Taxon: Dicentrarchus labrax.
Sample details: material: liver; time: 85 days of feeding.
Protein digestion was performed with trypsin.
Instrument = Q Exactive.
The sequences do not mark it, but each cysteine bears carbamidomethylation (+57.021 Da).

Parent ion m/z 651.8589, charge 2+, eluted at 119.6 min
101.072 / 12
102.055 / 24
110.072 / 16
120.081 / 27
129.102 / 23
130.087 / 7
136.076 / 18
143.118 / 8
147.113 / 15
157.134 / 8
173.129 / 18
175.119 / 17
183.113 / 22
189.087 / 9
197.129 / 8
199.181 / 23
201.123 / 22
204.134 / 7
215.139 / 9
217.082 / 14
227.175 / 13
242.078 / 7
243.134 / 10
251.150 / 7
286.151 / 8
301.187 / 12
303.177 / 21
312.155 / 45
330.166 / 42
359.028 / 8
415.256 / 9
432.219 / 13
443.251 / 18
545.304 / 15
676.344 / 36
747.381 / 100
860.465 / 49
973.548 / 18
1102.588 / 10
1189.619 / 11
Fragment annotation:
mz,ion
101.072,Q immonium
102.055,E immonium
173.129,a2
175.119,y1
183.113,b2-H2O
189.087,internal SE-CO
199.181,internal LI-CO
201.123,b2
215.139,internal EL-CO
217.082,internal SE
227.175,internal LI
243.134,internal EL
286.151,y2-NH3
303.177,y2
312.155,b3-H2O
330.166,b3
415.256,a4
432.219,y3
443.251,b4
545.304,y4
676.344,y5
747.381,y6
860.465,y7
973.548,y8
1102.588,y9
1189.619,y10
Assignment: ISELIAMLEQR - 99%
Elemental formula: C56H99N15O18S | Cleavages seen: 10 of 10 | Protein: POF1B actin binding protein (pof1b, A0A8P4GFX7) | Residues: 491-501 | Neutral mass: 1301.703 Da | Stretches of unproven order: none